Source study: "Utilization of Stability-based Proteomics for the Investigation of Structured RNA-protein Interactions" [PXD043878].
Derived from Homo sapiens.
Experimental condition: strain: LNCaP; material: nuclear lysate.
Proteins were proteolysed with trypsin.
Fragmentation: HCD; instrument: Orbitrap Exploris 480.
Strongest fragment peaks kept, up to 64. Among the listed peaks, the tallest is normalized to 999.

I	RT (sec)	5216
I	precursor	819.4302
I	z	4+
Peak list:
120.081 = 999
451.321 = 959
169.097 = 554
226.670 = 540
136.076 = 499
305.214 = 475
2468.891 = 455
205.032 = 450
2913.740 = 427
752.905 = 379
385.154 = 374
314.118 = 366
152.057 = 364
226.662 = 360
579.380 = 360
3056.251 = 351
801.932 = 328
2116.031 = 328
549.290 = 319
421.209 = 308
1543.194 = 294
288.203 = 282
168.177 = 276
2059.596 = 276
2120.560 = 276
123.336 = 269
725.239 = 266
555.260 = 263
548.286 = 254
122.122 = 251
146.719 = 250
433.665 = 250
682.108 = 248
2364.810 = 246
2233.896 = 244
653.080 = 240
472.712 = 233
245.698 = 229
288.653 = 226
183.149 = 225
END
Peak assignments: 451.321 = y1 +K[TMTpro], 579.380 = y2 +Q, 752.905 = y11 2+, 314.118 = b3 +[Acetyl]-ACP, 385.154 = b4 +A, 555.260 = b6 +LG, 421.209 = int. PEPP, 120.081 = imm(F), 305.214 = intact tag
Hits:
#1 [Acetyl]-ACPALGLEALQPLQPEPPPEPAFSEAQK[TMTpro] [uncertain]